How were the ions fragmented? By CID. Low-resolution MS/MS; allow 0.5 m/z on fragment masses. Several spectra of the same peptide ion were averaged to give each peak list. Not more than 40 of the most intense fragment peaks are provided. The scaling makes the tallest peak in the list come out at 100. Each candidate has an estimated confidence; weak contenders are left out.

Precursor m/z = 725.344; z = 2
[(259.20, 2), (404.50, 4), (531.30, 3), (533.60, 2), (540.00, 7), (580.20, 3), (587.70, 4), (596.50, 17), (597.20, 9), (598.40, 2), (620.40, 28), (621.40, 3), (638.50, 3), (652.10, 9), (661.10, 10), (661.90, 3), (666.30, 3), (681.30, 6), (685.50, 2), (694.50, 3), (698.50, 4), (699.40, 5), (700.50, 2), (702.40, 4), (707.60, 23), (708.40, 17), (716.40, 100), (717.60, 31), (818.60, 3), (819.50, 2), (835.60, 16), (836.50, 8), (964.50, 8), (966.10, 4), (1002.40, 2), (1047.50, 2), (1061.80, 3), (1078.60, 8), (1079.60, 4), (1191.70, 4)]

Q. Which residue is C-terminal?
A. Residue: arginine (R).

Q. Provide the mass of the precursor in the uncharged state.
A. 1448.673 Da [(m/z − 1.00728) × 2].

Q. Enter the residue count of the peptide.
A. 12 residues.

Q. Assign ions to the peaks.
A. 620.40 y(5), 596.50 y(10)++, 835.60 y(7), 661.10 y(11)++, 597.20 b(5)-H2O, 652.10 y(11)-H2O++, 964.50 y(8), 1078.60 y(9), 836.50 y(7) iso1, 540.00 y(9)++, 699.40 b(6)-NH3, 1191.70 y(10), 404.50 y(3), 698.50 b(6)-H2O, 1079.60 y(9) iso1, 621.40 y(5) iso1, 818.60 y(7)-NH3, 259.20 b(2), 700.50 b(6)-NH3 iso1

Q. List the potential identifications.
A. EELNETNSETKR, probability 0.99

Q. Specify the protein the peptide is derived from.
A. DNA-directed RNA polymerase subunit beta' (rpoC, P0A8T7), residues 203 to 214.

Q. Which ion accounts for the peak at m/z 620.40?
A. The peak at m/z 620.40 comes from y(5), that is, the last 5 residues (SETKR), charge 1+.

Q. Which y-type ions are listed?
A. y3, y5, y7, y8, y9, y10 and y11.

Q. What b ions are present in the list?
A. b2.